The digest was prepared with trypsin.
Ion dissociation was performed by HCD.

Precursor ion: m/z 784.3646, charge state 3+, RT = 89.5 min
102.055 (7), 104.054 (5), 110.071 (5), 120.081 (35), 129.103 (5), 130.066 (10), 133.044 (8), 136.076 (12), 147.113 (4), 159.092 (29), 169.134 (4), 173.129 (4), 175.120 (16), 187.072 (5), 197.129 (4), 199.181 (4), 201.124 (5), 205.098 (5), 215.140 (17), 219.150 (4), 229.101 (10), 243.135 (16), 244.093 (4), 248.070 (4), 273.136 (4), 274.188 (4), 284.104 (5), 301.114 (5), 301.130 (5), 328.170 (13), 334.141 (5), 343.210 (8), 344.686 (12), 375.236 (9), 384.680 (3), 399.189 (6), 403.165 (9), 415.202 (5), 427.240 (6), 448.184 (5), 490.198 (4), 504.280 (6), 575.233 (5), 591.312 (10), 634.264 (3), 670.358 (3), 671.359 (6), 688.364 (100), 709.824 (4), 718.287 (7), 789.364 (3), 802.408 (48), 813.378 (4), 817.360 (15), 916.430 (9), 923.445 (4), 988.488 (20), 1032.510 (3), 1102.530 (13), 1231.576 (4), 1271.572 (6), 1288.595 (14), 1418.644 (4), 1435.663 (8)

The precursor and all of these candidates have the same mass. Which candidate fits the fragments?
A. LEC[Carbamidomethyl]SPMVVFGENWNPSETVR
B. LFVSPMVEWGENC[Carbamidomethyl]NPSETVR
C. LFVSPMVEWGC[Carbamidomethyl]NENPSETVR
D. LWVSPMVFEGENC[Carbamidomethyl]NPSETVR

A, which is LEC[Carbamidomethyl]SPMVVFGENWNPSETVR. The b and y ions that match come to 19 for A, 8 for B, 8 for C and 8 for D.

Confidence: 99%
Peak labels:
y1+: 175.120
y2+: 274.188
y3+: 375.236
y4+: 504.280
y5+: 591.312
y6+: 688.364
y6++: 344.686
y7+: 802.408
y8+: 988.488
y9+: 1102.530
y10+: 1231.576
y11+: 1288.595
y12+: 1435.663
b2+: 243.135
b3+: 403.165
b4+: 490.198
b6+: 718.287
b7+: 817.360
b8+: 916.430
y6-H2O+: 670.358
y11-NH3+: 1271.572
y12-NH3+: 1418.644
y12-NH3++: 709.824
a2+: 215.140
a7+: 789.364
TV-CO internal: 173.129
GE internal: 187.072
TV internal: 201.124
FG internal: 205.098
PM internal: 229.101
EN internal: 244.093
C[Carbamidomethyl]S internal: 248.070
NW-CO internal: 273.136
GEN internal: 301.114
NW internal: 301.130
PMV internal: 328.170
FGE internal: 334.141
SPMV internal: 415.202
PMVV internal: 427.240
FGEN internal: 448.184
E immonium: 102.055
M immonium: 104.054
F immonium: 120.081
C(cam) immonium: 133.044
W immonium: 159.092